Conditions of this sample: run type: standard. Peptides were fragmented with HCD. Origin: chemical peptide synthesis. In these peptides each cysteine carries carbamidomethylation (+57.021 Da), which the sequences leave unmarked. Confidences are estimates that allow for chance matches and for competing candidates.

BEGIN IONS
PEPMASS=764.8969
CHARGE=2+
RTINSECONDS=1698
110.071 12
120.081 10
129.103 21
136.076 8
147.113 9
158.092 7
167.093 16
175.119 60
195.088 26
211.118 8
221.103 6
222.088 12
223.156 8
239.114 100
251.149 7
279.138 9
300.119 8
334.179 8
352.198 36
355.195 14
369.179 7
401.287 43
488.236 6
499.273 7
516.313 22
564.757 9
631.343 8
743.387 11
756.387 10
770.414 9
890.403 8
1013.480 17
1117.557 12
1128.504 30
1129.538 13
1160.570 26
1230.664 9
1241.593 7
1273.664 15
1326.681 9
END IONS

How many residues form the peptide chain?
Its length is 12 residues.

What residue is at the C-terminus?
Residue: arginine (R).

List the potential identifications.
1. THIFQDRDDLIR	99%

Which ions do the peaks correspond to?
110.071 imm(H), 120.081 imm(F), 158.092 y(1)-NH3, 175.119 y(1), 211.118 a(2), 221.103 b(2)-H2O, 223.156 internal HI-CO, 239.114 b(2), 251.149 internal HI, 352.198 b(3), 401.287 y(3), 516.313 y(4), 564.757 b(9)++, 631.343 y(5), 756.387 precursor-NH3++, 770.414 y(6)-NH3, 1013.480 b(8), 1128.504 b(9), 1160.570 y(9)-NH3, 1241.593 b(10), 1273.664 y(10)-NH3

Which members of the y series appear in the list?
y1, y3, y4 and y5.

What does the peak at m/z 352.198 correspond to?
The annotation at m/z 352.198 is b(3), which stands for the first 3 residues (THI), charge 1+.